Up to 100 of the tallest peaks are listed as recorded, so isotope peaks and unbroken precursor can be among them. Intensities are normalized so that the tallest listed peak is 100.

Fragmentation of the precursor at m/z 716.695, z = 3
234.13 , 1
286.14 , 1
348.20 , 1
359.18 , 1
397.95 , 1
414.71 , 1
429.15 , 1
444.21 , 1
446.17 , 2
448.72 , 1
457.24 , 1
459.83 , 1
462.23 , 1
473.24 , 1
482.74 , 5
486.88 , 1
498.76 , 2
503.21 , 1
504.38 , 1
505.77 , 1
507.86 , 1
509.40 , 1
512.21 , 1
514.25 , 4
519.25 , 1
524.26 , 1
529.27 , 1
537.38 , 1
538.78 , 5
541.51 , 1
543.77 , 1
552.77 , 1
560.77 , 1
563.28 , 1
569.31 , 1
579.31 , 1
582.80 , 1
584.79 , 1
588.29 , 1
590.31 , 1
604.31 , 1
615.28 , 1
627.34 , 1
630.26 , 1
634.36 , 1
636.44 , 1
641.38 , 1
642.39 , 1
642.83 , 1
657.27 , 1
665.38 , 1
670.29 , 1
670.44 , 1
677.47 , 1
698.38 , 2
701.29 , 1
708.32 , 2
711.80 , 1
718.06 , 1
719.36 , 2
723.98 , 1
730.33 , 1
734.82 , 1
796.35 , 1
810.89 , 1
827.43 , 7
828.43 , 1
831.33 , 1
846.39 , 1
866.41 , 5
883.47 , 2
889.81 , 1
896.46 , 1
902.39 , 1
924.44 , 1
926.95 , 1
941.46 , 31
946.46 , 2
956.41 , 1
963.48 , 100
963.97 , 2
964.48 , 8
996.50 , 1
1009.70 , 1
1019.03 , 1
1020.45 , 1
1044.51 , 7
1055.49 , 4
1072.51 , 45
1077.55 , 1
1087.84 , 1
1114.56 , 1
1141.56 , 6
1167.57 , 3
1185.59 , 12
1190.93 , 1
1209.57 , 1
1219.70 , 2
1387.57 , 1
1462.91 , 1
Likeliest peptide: DGNKLVAENMIPFEEINSK
Probability correct: 99%
Modified residues: none | Elemental formula: C93H150N24O32S | Theoretical neutral mass: 2147.0569 Da | Intensity explained: 73% | Bonds covered: 10 of 18 | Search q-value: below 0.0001 | Neutral mass: 2147.063 Da | Order taken from the database: D1-L5, E15-K19
Interpreted peaks:
444.21 internal EINS
462.23 b9-H2O++
473.24 y8-H2O++
503.21 internal PFEE
519.25 internal FEEI
538.78 y9++
584.79 b11-NH3++
590.31 y5+
604.31 y10++
627.34 b6+
698.38 b7+
719.36 y6+
810.89 y14++
827.43 b8+
828.43 b8+ isotope
866.41 y7+
924.44 b9-NH3+
941.46 b9+
946.46 y8-NH3+
963.48 y8+
964.48 y8+ isotope
1044.51 a10+
1055.49 b10-NH3+
1072.51 b10+
1167.57 b11-H2O+
1185.59 b11+

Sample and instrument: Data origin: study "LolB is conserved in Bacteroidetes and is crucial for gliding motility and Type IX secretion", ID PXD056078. The sample derives from Flavobacterium johnsoniae. Enzyme used for proteolysis: trypsin. Spectra were acquired on timsTOF Pro.